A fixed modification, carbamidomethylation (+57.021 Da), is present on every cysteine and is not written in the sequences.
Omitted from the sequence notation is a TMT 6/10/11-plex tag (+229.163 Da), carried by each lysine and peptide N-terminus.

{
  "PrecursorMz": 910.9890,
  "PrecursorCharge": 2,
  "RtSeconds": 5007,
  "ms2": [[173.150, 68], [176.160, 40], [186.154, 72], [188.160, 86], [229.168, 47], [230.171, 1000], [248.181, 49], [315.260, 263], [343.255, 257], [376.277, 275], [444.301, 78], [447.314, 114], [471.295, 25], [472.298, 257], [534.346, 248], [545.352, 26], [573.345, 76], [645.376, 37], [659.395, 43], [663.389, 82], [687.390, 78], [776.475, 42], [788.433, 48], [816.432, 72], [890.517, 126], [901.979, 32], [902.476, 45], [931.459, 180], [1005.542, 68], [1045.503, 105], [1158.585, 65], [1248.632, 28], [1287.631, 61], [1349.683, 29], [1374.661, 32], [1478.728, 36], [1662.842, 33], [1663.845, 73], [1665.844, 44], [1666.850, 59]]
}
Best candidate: IETNEN(+0.98)NLESAK (confidence 0.99)
PTMs: deamidation on N6 | Mass error: +3.6 ppm | Explained intensity: 86% | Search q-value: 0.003 | Source protein: Cytoskeleton-associated protein 4 (Ckap4, Q8BMK4) | Protein's organism: Mus musculus
Fragment assignments: 376.277 y_1, 447.314 y_2, 534.346 y_3, 663.389 y_4, 776.475 y_5, 890.517 y_6, 1005.542 y_7, 1248.632 y_9, 1349.683 y_10, 1478.728 y_11, 343.255 b_1, 472.298 b_2, 573.345 b_3, 687.390 b_4, 816.432 b_5, 931.459 b_6, 1045.503 b_7, 1158.585 b_8, 1287.631 b_9, 1374.661 b_10, 645.376 y_4-H2O, 315.260 a_1, 444.301 a_2, 545.352 a_3, 659.395 a_4, 788.433 a_5, 901.979 parent-H2O(2+), 902.476 parent-NH3(2+), 230.171 whole tag

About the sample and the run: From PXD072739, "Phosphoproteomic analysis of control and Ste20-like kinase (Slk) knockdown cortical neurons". The sample under study is from Mus musculus. Neurons lysed in SDS buffer with phosphatase inhibitors, lyophilized, trypsin digested, TMT10plex labelled, pooled, phosphopeptide enriched, fractionated by hydrophilic ion chromatography, analysed by nano LC-MS/MS on a Q Exactive. The digesting enzyme was trypsin. Mass spectrometer Q Exactive, fragmentation HCD.